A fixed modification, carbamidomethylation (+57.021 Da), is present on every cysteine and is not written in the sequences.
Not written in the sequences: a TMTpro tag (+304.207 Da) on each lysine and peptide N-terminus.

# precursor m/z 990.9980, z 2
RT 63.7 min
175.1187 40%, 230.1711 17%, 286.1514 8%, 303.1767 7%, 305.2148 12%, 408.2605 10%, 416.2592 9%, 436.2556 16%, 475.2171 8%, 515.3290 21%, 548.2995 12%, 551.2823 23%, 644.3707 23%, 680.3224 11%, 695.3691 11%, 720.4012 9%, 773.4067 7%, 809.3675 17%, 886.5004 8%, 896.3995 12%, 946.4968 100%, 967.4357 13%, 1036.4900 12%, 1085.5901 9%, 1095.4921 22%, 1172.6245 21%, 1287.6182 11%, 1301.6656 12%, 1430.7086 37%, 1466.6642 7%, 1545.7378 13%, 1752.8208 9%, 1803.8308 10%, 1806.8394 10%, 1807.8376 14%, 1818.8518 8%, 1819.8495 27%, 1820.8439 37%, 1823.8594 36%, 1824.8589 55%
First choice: MDEESAQIEEVLQR
Confidence in the match: 99%
Modifications: only the fixed ones; Elemental formula: C76[13C]7H138N20[15N]2O31S; Calculated monoisotopic mass: 1979.9795 Da; Matched intensity: 48%; Bonds covered: 13 of 13; Observed mass: 1979.981 Da
Interpreted peaks:
175.1187 40% "y1", 230.1711 17% "n/a", 286.1514 8% "y2-NH3", 303.1767 7% "y2", 305.2148 12% "whole tag", 408.2605 10% "a1", 416.2592 9% "y3", 436.2556 16% "b1", 475.2171 8% "n/a", 515.3290 21% "y4", 548.2995 12% "n/a", 551.2823 23% "b2", 644.3707 23% "y5", 680.3224 11% "b3", 695.3691 11% "n/a", 720.4012 9% "n/a", 773.4067 7% "y6", 809.3675 17% "b4", 886.5004 8% "y7", 896.3995 12% "b5", 946.4968 100% "n/a", 967.4357 13% "b6", 1036.4900 12% "n/a", 1085.5901 9% "y9", 1095.4921 22% "b7", 1172.6245 21% "y10", 1287.6182 11% "n/a", 1301.6656 12% "y11", 1430.7086 37% "y12", 1466.6642 7% "b10", 1545.7378 13% "y13", 1752.8208 9% "n/a", 1803.8308 10% "n/a", 1806.8394 10% "n/a", 1807.8376 14% "n/a", 1818.8518 8% "n/a", 1819.8495 27% "n/a", 1820.8439 37% "n/a", 1823.8594 36% "n/a", 1824.8589 55% "n/a"
Likely co-fragmented peptide: NEFPEDPEFEAVVR (2+, m/z 991.50): 548.2995 -> b2 | 695.3691 -> b3 | 720.4012 -> y6 | 946.4968 -> y8 | 1036.4900 -> b6 | 1287.6182 -> y11

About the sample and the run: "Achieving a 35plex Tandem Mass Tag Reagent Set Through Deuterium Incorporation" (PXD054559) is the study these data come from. Source organism: Homo sapiens. Sample conditions: material: cells. Digestion of the proteins employed trypsin. Peptide fragmentation: HCD.